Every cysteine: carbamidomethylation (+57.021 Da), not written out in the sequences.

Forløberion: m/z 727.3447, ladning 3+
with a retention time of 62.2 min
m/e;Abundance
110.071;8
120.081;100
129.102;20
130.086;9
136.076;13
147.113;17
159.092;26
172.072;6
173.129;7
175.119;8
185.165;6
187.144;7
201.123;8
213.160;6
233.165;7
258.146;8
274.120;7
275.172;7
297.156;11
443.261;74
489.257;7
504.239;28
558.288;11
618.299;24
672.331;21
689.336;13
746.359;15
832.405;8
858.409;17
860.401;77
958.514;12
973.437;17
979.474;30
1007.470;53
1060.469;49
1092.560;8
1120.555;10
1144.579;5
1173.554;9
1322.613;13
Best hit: RGQFEAGNFLSDWNDPAQK
Confidence in the match: very high
Not ruled out: none close
Formula: C96H138N28O31 | Precursor error: +1.8 ppm | Intensity explained: 90% | Neutral mass: 2179.012 Da
Labelled peaks: 120.081 is immonium F, 860.401 is b8, 443.261 is y4, 1007.470 is b9, 1060.469 is y9, 979.474 is a9, 504.239 is b9 2+, 159.092 is immonium W, 618.299 is b5, 672.331 is y6, 129.102 is y1-H2O, 858.409 is y7, 973.437 is y8, 147.113 is y1, 746.359 is b7, 689.336 is b6, 1322.613 is b12, 297.156 is internal PAQ, 558.288 is y5, 1120.555 is b10, 130.086 is y1-NH3, 1173.554 is y10, 258.146 is y2-NH3, 832.405 is a8, 201.123 is internal LS, 1092.560 is a10, 275.172 is y2, 489.257 is b4, 173.129 is internal LS-CO, 172.072 is internal GN

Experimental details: Digestion was done with trypsin. These are HCD spectra acquired on Orbitrap Exploris 480.